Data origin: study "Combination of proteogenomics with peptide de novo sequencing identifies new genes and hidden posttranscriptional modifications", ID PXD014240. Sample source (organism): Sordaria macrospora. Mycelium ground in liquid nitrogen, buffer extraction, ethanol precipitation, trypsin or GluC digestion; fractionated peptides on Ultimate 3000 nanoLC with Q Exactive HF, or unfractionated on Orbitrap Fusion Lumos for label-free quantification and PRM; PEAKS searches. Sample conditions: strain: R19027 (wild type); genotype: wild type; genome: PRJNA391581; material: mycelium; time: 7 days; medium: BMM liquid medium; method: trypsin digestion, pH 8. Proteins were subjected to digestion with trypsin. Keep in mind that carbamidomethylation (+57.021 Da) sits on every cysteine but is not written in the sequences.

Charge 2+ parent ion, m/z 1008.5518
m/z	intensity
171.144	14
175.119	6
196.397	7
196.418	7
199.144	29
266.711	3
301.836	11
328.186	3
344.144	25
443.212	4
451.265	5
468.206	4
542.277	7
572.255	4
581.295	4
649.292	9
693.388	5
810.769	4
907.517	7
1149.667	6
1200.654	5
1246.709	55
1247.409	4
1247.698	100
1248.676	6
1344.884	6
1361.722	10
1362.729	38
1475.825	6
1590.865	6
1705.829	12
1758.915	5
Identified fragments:
y1 +R: 175.119
y3 +YL: 451.265
y5 +LE: 693.388
y7 +TL: 907.517
y9 +EI: 1149.667
y10 +P: 1246.709
y11 +D: 1361.722
b2 +VV: 199.144
b5 +LDD: 542.277
int(VLD): 328.186
int(LDD): 344.144
int(VLDD): 443.212
Peptide: VVLDDIDPEITLLEYLR
Confidence: secure, 99%
Modified residues: none
Chemical formula: C92H150N20O30
Theoretical neutral mass: 2015.0827 Da
Share of listed intensity explained: 39%
Bond coverage: 9 of 16
Protein: xanthine dehydrogenase (SMACR_04084, A0A8S8ZLZ7)
Location: 41-57
Organism: Sordaria macrospora
Observed mass: 2015.089 Da
Order not fixed by the main ion series: L3-D5, E9-I10, T11-L12, L13-E14, Y15-L16